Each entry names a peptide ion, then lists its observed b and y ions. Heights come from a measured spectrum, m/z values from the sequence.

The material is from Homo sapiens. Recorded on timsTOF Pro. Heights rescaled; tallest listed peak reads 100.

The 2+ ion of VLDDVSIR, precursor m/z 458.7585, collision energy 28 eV
375.235 = 45 <y3> / 443.214 = 24 <b4> / 474.303 = 40 <y4> / 589.330 = 69 <y5> / 629.314 = 39 <b6>
704.357 = 100 <y6> / 817.441 = 51 <y7>

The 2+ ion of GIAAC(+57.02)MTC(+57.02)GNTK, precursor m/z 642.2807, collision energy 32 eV
313.187 = 52 <b4> / 419.225 = 56 <y4> / 579.255 = 29 <y5> / 680.303 = 10 <y6> / 811.344 = 94 <y7>
971.374 = 16 <y8> / 1042.411 = 100 <y9> / 1113.449 = 77 <y10>

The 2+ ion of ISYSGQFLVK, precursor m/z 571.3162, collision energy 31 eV
364.187 = 23 <b3> / 506.334 = 63 <y4> / 634.392 = 28 <y5> / 636.299 = 40 <b6> / 691.414 = 26 <y6>
778.446 = 100 <y7> / 783.367 = 33 <b7> / 941.509 = 53 <y8> / 1028.541 = 14 <y9>

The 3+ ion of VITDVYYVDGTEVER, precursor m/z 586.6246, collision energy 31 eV
304.162 = 62 <y2> / 317.164 = 48 <y5++> / 403.230 = 6 <y3> / 429.234 = 18 <b4> / 452.722 = 50 <y8++>
528.303 = 82 <b5> / 532.273 = 32 <y4> / 633.320 = 64 <y5> / 690.342 = 47 <y6> / 691.366 = 6 <b6>
805.369 = 100 <y7> / 854.429 = 58 <b7> / 904.437 = 41 <y8> / 1067.500 = 37 <y9> / 1068.525 = 24 <b9>

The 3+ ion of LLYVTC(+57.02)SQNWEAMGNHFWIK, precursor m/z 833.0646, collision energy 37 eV
227.175 = 63 <b2> / 260.197 = 54 <y2> / 390.239 = 100 <b3> / 422.727 = 59 <y6++> / 446.276 = 53 <y3>
451.238 = 43 <y7++> / 489.307 = 63 <b4> / 516.758 = 44 <y8++> / 590.355 = 41 <b5> / 593.345 = 38 <y4>
730.404 = 39 <y5> / 750.385 = 39 <b6> / 766.859 = 38 <y12++> / 837.417 = 33 <b7> / 844.446 = 41 <y6>
874.404 = 53 <y14++> / 901.468 = 16 <y7> / 954.419 = 32 <y15++> / 1004.943 = 46 <y16++> / 1032.508 = 34 <y8>
1054.477 = 41 <y17++> / 1079.519 = 6 <b9> / 1103.546 = 79 <y9> / 1119.498 = 34 <b18++> / 1136.009 = 48 <y18++>
1192.551 = 46 <y19++> / 1232.588 = 16 <y10> / 1394.641 = 18 <b11> / 1418.667 = 24 <y11>

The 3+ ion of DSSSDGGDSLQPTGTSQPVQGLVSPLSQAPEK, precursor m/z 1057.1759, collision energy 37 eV
290.098 = 60 <b3> / 373.208 = 58 <y3> / 435.240 = 73 <y8++> / 444.245 = 37 <y4> / 478.756 = 43 <y9++>
492.157 = 60 <b5> / 549.179 = 52 <b6> / 572.304 = 37 <y5> / 606.200 = 48 <b7> / 613.343 = 65 <y12++>
659.336 = 27 <y6> / 677.372 = 57 <y13++> / 721.227 = 50 <b8> / 772.420 = 51 <y7> / 775.433 = 54 <y15++>
808.259 = 69 <b9> / 839.462 = 58 <y16++> / 869.473 = 100 <y8> / 882.978 = 46 <y17++> / 921.343 = 38 <b10>
956.505 = 56 <y9> / 962.013 = 55 <y19++> / 1012.537 = 25 <y20++> / 1049.402 = 79 <b11> / 1055.573 = 36 <y10>
1061.063 = 33 <y21++> / 1125.092 = 58 <y22++> / 1168.657 = 35 <y11> / 1225.679 = 48 <y12> / 1247.502 = 14 <b13>
1311.174 = 25 <y26++> / 1353.737 = 34 <y13> / 1620.662 = 26 <b17>